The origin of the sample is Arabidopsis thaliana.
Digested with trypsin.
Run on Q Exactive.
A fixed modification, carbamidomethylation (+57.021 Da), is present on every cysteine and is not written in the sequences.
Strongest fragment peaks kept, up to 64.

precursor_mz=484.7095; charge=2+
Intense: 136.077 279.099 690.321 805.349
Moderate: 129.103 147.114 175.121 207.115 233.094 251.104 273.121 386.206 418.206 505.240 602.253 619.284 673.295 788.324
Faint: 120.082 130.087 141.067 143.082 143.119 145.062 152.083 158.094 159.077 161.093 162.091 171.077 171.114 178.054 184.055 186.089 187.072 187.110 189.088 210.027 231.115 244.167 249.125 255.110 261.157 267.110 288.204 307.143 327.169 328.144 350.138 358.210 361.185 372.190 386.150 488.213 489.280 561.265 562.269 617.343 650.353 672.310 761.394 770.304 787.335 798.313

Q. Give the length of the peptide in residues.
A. Its length is 9 residues.

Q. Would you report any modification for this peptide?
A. None.

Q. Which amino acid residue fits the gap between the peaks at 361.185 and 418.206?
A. Observed 57.021, residue mass 57.021, matched to glycine (G).

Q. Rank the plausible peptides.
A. YDANSGGER
Confidence in the match: near certain, 99%

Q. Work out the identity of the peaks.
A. 136.077 [imm. Y] | 690.321 [y7] | 805.349 [y8] | 279.099 [b2] | 619.284 [y6] | 505.240 [y5] | 251.104 [a2] | 273.121 [int(ANS)] | 418.206 [y4] | 175.121 [y1] | 673.295 [y7-NH3] | 788.324 [y8-NH3] | 602.253 [y6-NH3] | 186.089 [int(AN)] | 350.138 [b3] | 158.094 [y1-NH3] | 159.077 [int(DA-CO)] | 361.185 [y3] | 672.310 [y7-H2O] | 187.072 [int(DA)] | 145.062 [int(SG)] | 255.110 [int(ANS-H2O)] | 787.335 [y8-H2O] | 488.213 [y5-NH3]

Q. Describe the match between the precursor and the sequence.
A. The mass error is +5.1 ppm, as the calculated m/z is 484.7070.